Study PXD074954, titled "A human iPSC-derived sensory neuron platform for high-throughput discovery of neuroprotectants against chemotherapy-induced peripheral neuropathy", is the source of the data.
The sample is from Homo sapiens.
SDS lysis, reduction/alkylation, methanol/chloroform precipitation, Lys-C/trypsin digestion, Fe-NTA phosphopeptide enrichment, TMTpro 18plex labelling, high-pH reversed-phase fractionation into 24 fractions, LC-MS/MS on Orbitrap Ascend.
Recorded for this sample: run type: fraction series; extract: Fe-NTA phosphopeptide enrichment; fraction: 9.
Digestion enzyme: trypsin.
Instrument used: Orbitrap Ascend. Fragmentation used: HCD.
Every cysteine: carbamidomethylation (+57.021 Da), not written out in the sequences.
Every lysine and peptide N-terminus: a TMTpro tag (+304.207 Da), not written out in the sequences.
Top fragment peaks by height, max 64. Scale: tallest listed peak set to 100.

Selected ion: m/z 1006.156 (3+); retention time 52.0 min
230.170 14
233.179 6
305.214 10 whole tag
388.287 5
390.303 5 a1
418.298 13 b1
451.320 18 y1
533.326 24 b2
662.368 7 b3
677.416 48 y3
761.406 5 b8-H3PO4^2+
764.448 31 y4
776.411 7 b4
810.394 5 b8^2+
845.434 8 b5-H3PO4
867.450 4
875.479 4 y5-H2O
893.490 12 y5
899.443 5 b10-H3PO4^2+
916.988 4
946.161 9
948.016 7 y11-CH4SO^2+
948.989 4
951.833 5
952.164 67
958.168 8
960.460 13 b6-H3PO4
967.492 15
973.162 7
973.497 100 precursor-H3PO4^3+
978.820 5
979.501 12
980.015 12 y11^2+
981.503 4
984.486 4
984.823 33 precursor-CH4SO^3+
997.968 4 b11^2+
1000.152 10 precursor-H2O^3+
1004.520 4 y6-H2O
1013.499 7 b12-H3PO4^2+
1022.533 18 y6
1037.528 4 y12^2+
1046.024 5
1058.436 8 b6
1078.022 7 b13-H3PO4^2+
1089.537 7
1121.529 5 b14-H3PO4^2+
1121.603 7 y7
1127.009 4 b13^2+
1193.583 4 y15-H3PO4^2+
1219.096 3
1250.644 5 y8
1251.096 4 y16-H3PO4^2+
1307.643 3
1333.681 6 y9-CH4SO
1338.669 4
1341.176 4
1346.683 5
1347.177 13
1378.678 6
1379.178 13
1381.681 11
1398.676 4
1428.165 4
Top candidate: IDENS(ph)DKEM(ox)EVEESPEK
Probability: 99%
Formula: C105[13C]21H206N23[15N]6O50PS | Bond coverage: 14 of 16 | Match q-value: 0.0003 | Species: Homo sapiens